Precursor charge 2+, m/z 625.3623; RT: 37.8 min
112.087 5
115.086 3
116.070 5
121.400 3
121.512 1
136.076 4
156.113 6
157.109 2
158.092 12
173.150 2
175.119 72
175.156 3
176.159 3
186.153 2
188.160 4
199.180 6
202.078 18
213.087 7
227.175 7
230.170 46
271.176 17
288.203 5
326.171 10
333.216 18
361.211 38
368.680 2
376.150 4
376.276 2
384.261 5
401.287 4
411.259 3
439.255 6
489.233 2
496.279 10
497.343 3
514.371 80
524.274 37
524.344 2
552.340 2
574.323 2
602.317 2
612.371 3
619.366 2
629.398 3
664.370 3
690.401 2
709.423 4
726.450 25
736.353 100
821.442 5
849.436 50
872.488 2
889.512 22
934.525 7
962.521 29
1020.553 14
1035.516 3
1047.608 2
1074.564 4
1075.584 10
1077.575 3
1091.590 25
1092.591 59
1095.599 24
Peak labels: y1 +R at 175.119, y2 +L at 288.203, y3 +L at 401.287, y4 +L at 514.371, y5 +D at 629.398, y6 +P at 726.450, y7 +Y at 889.512, b1 +(tmt)-M at 361.211, b2 +Y at 524.274, b4 +PD at 736.353, b5 +L at 849.436, b6 +L at 962.521, y1-H2O at 157.109, y1-NH3 at 158.092, y2-NH3 at 271.176, y3-NH3 at 384.261, y4-NH3 at 497.343, y5-NH3 at 612.371, y6-NH3 at 709.423, y7-NH3 at 872.488, a1 at 333.216, a2 at 496.279, a5 at 821.442, a6 at 934.525, int(LL-CO) at 199.180, int(PD) at 213.087, int(LL) at 227.175, int(PDL) at 326.171, int(YPD) at 376.150, int(PDLL) at 439.255, int(YPDL) at 489.233, int(PDLLL) at 552.340, immonium R-NH3 at 112.087, immonium Y at 136.076, whole tag at 230.170
Peptide call: (tmt)-MYPDLLLR, 0.99
Modifications: a TMT 6/10/11-plex tag on the N-terminus | Calculated monoisotopic mass: 1248.7103 Da | Precursor mass error: -0.2 ppm | Intensity explained: 76% | Cleavages seen: 7 of 7 | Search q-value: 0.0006 | Neutral mass: 1248.710 Da | Order not fixed by the main ion series: none

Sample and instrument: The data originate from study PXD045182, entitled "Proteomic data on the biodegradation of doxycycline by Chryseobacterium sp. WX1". Organism of origin: Chryseobacterium sp. P567. Experimental condition: strain: WX1; material: cells; time: 24 h; medium: doxycycline degradation medium. Proteolysis was carried out with trypsin. Acquisition details: instrument Orbitrap Exploris 480, fragmentation HCD.